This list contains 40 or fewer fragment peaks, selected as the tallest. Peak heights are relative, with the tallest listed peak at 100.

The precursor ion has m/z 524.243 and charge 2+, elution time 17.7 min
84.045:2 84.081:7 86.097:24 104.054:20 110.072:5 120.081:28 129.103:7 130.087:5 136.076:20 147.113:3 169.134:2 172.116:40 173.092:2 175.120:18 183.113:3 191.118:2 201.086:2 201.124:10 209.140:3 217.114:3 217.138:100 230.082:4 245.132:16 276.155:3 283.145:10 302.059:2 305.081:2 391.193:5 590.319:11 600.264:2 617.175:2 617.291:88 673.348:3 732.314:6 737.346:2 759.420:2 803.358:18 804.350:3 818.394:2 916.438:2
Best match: MIADPETDR
Estimated probability: 99%
Close rivals: none
Chemical formula: C42H70N12O17S | Monoisotopic mass: 1046.4703 Da | Share of listed intensity explained: 62% | Cleavages seen: 6 of 8 | Residues the ladder does not order: P5-E6, T7-D8
What each peak is:
175.120  y1 +R
391.193  y3 +TD
617.291  y5 +PE
732.314  y6 +D
803.358  y7 +A
916.438  y8 +I
245.132  b2 +MI
600.264  y5-NH3
217.138  a2
84.045  E-H2O immonium
86.097  L/I immonium
104.054  M immonium

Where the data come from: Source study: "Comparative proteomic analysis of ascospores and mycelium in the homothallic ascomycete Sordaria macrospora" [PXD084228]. The sample is from Sordaria macrospora. Mycelium (liquid SWG, 4 days) or ascospores (solid SWG, 9-12 days) ground in liquid nitrogen, lysed; 12% SDS-PAGE lanes cut into 6 slices, in-gel digestion, C18 STAGE tips; nanoLC C18 on Q Exactive HF, data-dependent top-10 HCD. The sample: genotype: wild type; medium: SWG medium. The digest was prepared with trypsin. Setup: Q Exactive HF, HCD.